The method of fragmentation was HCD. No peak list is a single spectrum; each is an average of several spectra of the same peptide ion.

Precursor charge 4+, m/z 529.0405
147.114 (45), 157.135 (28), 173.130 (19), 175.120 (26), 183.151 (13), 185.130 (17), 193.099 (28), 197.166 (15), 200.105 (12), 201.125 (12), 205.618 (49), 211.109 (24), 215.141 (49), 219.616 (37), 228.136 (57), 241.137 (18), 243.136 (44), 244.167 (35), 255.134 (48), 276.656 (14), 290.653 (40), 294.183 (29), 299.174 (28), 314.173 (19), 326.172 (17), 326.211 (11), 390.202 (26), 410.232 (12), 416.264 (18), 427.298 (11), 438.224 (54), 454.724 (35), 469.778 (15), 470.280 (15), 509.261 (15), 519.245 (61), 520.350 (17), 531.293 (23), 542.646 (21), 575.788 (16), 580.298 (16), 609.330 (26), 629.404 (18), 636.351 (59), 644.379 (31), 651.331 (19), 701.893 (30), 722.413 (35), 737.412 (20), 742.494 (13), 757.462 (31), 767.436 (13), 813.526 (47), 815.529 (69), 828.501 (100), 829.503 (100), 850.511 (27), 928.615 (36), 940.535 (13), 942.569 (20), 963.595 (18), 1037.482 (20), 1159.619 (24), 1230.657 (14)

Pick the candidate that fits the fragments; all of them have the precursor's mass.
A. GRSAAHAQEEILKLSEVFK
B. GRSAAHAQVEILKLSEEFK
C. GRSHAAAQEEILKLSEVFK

Choice C (GRSHAAAQEEILKLSEVFK).

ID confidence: firm, 99%
Ions assigned: {"147.114": "y1", "219.616": "b4 2+", "255.134": "b5 2+", "290.653": "b6 2+", "294.183": "y2", "326.172": "b7 2+", "390.202": "b8 2+", "410.232": "a4", "438.224": "b4", "454.724": "b9 2+", "509.261": "b5", "519.245": "b10 2+", "531.293": "b15 3+", "575.788": "b11 2+", "580.298": "b6", "609.330": "y5", "651.331": "b7", "722.413": "y6", "767.436": "y13 2+", "850.511": "y7", "963.595": "y8", "1037.482": "b10"}